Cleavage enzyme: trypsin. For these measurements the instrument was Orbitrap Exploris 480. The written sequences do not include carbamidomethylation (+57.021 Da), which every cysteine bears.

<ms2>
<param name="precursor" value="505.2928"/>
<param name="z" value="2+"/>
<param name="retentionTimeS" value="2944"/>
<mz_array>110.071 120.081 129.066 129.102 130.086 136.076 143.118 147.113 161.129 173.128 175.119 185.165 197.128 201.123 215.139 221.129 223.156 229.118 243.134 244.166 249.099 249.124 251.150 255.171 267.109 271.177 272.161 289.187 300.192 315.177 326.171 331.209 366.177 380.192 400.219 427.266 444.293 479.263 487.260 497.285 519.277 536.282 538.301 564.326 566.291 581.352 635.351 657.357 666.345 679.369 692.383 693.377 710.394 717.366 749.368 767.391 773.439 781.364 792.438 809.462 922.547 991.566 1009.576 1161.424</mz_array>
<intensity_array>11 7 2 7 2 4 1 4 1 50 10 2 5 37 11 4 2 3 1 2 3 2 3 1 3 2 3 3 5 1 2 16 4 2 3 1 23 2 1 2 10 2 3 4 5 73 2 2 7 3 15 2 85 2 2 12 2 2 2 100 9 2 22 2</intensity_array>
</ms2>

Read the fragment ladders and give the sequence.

Precursor (2+) at m/z 505.2928: neutral mass 1008.571 Da.

y ions, from the C-terminus, starting at water plus a proton (19.018):
y1 175.119: +156.101 = R
y ion 331.209: +156.090 = a gap that may be R, or G + V (this step gives no order)
y ion 444.293: +113.084 = L/I
y ion 581.352: +137.059 = H
y ion 710.394: +129.042 = E
y ion 809.462: +99.068 = V
y ion 922.547: +113.085 = L/I
Step from the last y ion to MH+: 87.03 = S

b series, read from the N-terminus, starting from a proton (1.007):
b2 201.123: +200.116 = a gap that may be L/I + S, or T + V (this step gives no order)
b3 300.192: +99.069 = V
b5 566.291: +266.099 = a gap that may be E + H (this step gives no order)

That gives SLVEHL{156.090}R; these steps do not settle the rest. Read L as L or I.

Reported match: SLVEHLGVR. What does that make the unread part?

- GV: calculated 156.090, observed 156.090
Whole peptide: calculated 1008.572 Da, measured 1008.571.

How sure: near certain
Assigned peaks:
110.071,immonium H
173.128,a_2
175.119,y_1
201.123,b_2
223.156,internal HL-CO
229.118,internal VE
249.099,internal EH-H2O
251.150,internal HL
267.109,internal EH
300.192,b_3
331.209,y_3
366.177,internal VEH
380.192,internal EHL
427.266,y_4-NH3
444.293,y_4
479.263,internal LVEH
538.301,a_5
564.326,y_5-NH3
566.291,b_5
581.352,y_5
692.383,y_6-H2O
710.394,y_6
792.438,y_7-NH3
809.462,y_7
922.547,y_8
1009.576,p